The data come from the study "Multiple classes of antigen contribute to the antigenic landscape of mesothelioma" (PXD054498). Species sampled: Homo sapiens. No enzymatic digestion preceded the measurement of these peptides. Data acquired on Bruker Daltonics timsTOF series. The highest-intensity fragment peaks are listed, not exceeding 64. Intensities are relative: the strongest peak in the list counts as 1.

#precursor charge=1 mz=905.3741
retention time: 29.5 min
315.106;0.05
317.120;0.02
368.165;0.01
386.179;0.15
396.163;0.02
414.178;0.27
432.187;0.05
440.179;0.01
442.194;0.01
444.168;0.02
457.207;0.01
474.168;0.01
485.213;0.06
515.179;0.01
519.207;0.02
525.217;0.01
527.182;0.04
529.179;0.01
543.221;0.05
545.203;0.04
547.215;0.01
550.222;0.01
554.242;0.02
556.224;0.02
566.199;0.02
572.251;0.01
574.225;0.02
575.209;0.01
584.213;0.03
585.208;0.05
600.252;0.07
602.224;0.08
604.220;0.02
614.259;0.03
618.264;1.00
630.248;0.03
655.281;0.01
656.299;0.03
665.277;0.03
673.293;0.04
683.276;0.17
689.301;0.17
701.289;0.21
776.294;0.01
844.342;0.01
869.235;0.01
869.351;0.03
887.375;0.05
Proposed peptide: ESAPGCGVW (confidence 99%)
Molecular formula: C39H56N10O13S
Calculated mass: 904.3749 Da
Error: -8.9 ppm
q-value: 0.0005
Residues whose order the peaks leave open: E1-S2, P4-G5
Fragment matches: 618.264 y6, 414.178 internal-PGCGV, 701.289 b8, 689.301 y7, 683.276 b8-H2O, 602.224 b7, 315.106 internal-PGCG, 887.375 p-H2O, 545.203 b6, 673.293 a8, 527.182 b6-H2O, 584.213 b7-H2O, 574.225 a7, 442.194 b5